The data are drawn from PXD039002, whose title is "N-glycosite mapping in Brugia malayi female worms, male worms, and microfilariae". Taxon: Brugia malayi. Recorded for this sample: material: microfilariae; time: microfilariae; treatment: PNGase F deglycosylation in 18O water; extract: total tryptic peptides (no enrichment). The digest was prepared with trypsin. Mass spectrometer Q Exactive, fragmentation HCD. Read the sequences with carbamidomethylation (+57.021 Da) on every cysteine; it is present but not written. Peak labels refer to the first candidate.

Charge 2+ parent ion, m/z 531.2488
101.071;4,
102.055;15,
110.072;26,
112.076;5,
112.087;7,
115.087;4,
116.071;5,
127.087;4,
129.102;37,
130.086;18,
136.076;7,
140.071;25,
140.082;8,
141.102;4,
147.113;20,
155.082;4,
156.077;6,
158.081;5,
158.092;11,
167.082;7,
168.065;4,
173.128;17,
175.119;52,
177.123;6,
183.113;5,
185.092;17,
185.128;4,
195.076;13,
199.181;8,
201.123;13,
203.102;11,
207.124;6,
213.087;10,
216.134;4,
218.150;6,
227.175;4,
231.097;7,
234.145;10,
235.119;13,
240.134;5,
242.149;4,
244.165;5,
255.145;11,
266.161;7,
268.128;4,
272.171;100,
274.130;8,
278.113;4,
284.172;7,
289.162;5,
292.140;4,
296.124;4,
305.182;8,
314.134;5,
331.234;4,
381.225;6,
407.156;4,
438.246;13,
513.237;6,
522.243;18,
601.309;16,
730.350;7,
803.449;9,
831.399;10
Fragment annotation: y1-H2O at 129.102, immonium H at 110.072, y1 at 147.113, p-H2O^2 at 522.243, y1-NH3 at 130.086, y5 at 601.309, a1 at 102.055, y4 at 438.246, a2 at 203.102, y7 at 831.399, b2-H2O at 213.087, y2-H2O at 266.161, b2 at 231.097, y6 at 730.350, immonium Y at 136.076, y2 at 284.172, y3 at 381.225, b3-H2O at 314.134, internal GPH at 292.140
First choice: ETTEYGPHK
Assignment confidence: 99%
Formula: C46H68N12O17
Explained intensity: 34%
Cleavages seen: 7 of 8
Source protein: Androgen-induced gene 1 protein (Bm2650, A0A4E9EZR6)
Location: 68-76
Organism: Brugia malayi
Measured neutral mass: 1060.483 Da
Order not shown by the fragments: E1-T2